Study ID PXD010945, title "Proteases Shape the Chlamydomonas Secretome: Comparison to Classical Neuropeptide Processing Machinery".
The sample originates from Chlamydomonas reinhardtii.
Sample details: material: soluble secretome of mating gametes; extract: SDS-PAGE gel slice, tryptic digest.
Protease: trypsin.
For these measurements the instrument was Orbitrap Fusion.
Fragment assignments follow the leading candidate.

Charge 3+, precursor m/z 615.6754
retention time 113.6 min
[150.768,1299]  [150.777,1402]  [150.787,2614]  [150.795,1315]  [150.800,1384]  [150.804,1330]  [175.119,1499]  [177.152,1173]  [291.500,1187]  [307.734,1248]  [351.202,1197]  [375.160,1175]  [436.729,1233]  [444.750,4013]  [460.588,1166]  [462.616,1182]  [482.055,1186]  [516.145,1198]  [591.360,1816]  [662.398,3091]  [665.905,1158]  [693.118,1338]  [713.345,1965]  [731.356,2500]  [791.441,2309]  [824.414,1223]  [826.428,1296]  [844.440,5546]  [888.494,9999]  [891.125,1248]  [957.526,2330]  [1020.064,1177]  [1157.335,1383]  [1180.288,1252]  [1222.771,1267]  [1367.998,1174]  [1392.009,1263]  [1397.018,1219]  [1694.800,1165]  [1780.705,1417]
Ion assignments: 175.12 y1 +R | 591.36 y5 | 662.40 y6 +A | 791.44 y7 +E | 888.49 y8 +P | 444.75 y8^2 | 731.36 b7 | 844.44 b8 +I | 957.53 b9 +L | 713.35 b7-H2O | 826.43 b8-H2O
Putative peptide: KGESLESILPEAFAVVR
ID confidence: 0.90
PTMs: none
Chemical formula: C83H137N21O26
Theoretical neutral mass: 1844.0044 Da
Mass error: +0.0 ppm
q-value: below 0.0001